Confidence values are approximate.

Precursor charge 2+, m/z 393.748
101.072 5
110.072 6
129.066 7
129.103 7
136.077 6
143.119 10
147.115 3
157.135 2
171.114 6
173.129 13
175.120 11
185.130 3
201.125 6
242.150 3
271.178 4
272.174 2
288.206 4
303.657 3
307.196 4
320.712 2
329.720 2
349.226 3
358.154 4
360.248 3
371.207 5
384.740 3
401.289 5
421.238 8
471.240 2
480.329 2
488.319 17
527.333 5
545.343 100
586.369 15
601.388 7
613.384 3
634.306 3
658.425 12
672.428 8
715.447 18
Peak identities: 175.120 (y1 +R), 288.206 (y2 +I), 401.289 (y3 +I), 488.319 (y4 +S), 545.343 (y5 +G), 658.425 (y6 +L), 329.720 (y6²⁺), 715.447 (y7 +G), 129.066 (b2 +AG), 242.150 (b3 +L), 271.178 (y2-NH3), 527.333 (y5-H2O), 320.712 (y6-H2O²⁺), 349.226 (y7-H2O²⁺), 101.072 (a2), 384.740 (precursor-H2O²⁺), 143.119 (int(GL-CO)), 171.114 (int(GL)), 173.129 (int(SI-CO)), 201.125 (int(SI))
Top hit: AGLGSIIR
Assignment confidence: confident, 99%
Formula: C34H63N11O10; Calculated mass: 785.4759 Da; Explained intensity: 71%; From protein: Alpha-1,4 glucan phosphorylase (DEACI_0807, A0A8S0WQQ2); Location: 287-294; Precursor neutral mass: 785.481 Da; Stretches of unproven order: none

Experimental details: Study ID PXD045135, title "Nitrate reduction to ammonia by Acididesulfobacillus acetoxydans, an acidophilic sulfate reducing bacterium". The sample was taken from Acididesulfobacillus acetoxydans. The enzyme used for digestion was trypsin. Acquired on Orbitrap Exploris 480 with HCD.